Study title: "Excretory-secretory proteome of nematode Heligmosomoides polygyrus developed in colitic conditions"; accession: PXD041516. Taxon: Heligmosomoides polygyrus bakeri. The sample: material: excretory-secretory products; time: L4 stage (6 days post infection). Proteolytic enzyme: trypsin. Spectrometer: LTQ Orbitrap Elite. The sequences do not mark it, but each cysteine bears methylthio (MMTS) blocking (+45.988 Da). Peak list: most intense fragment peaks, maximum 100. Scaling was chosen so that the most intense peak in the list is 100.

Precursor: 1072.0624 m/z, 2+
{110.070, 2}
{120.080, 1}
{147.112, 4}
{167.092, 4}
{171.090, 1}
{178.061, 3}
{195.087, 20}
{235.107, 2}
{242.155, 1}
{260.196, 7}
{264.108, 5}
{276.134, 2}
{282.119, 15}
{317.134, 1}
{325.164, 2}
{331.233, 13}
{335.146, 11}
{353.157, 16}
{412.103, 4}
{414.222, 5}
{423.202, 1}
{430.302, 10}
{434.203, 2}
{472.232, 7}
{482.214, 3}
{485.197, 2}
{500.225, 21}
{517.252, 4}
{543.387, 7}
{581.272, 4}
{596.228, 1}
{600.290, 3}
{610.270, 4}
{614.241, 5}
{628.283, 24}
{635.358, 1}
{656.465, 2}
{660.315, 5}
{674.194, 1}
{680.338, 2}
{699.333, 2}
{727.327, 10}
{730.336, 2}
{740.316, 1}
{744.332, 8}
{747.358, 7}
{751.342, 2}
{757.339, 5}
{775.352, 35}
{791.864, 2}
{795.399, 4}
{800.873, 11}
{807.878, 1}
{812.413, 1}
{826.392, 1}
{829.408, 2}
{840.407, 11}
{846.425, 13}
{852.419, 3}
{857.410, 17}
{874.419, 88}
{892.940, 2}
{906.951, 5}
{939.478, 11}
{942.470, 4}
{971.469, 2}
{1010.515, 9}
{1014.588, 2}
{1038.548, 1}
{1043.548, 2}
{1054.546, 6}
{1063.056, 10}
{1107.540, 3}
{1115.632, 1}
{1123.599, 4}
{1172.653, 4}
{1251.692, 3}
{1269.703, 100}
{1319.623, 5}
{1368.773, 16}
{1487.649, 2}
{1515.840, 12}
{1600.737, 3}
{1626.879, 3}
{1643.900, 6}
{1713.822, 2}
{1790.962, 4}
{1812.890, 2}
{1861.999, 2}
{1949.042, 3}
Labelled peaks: [(147.11, "y1"), (260.20, "y2"), (331.23, "y3"), (430.30, "y4"), (543.39, "y5"), (656.47, "y6"), (1014.59, "y9"), (1115.63, "y10"), (1172.65, "y11"), (1269.70, "y12"), (635.36, "y12++"), (1368.77, "y13"), (1515.84, "y14"), (1643.90, "y15"), (1790.96, "y16"), (1862.00, "y17"), (1949.04, "y18"), (1043.55, "y19++"), (195.09, "b2"), (282.12, "b3"), (353.16, "b4"), (500.23, "b5"), (628.28, "b6"), (775.35, "b7"), (874.42, "b8"), (971.47, "b9"), (1487.65, "b14"), (744.33, "b14++"), (1600.74, "b15"), (800.87, "b15++"), (1713.82, "b16"), (857.41, "b16++"), (1812.89, "b17"), (906.95, "b17++"), (942.47, "b18++"), (1251.69, "y12-H2O"), (1626.88, "y15-NH3"), (264.11, "b3-H2O"), (335.15, "b4-H2O"), (482.21, "b5-H2O"), (610.27, "b6-H2O"), (757.34, "b7-H2O"), (791.86, "b15-H2O++"), (167.09, "a2"), (325.16, "a4"), (472.23, "a5"), (600.29, "a6"), (747.36, "a7"), (846.43, "a8"), (1063.06, "precursor-H2O++"), (276.13, "FQ internal"), (423.20, "FQF internal"), (434.20, "SAFQ internal"), (485.20, "PGTND internal"), (614.24, "PGTNDE internal"), (110.07, "imm. H"), (120.08, "imm. F")]
Interpretation: GHSAFQFVPGTNDEIIVALK
Chance of being right: 0.99
Molecular formula: C98H151N25O29
Theoretical neutral mass: 2142.1110 Da
Intensity explained: 83%
Bonds covered: 17 of 19
From protein: Apyrase-2 (apy-2, G4WZX8)
Residues: 294-313
Taxon: Heligmosomoides polygyrus
Neutral mass: 2142.110 Da
Residues whose order the peaks leave open: N12-E14